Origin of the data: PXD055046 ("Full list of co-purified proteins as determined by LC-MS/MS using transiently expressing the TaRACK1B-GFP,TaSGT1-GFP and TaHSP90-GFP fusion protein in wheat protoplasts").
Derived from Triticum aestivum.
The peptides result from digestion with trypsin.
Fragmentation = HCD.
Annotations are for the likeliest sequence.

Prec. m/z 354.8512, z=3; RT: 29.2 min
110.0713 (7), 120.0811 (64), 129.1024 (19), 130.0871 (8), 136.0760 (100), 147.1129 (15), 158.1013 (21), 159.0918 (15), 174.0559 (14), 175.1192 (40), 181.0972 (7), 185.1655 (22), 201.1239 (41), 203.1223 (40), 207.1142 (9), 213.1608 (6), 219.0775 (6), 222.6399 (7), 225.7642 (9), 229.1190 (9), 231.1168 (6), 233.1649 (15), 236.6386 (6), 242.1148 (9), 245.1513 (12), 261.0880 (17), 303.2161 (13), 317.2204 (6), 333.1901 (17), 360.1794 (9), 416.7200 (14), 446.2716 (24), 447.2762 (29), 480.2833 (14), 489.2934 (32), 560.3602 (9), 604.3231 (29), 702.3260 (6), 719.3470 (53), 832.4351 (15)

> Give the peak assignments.
mz,ion
175.1192,y1
303.2161,y2
489.2934,y3
245.1513,y3^2+
604.3231,y4
719.3470,y5
360.1794,y5^2+
832.4351,y6
416.7200,y6^2+
231.1168,b2
236.6386,y3-NH3^2+
702.3260,y5-NH3
203.1223,a2
159.0918,immonium W

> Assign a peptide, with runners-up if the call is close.
MVLDDWKR
Assignment confidence: 99%

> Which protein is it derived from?
Elongation factor 1-gamma 2 (CFC21_110084, A0A9R1MMB9), residues 265 to 272 (not unique: other genes encoding it, 4).

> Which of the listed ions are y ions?
y1, y2, y3, y4, y5 and y6.

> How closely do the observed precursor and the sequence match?
The m/z calculates to 354.8515, so the error is -1.0 ppm.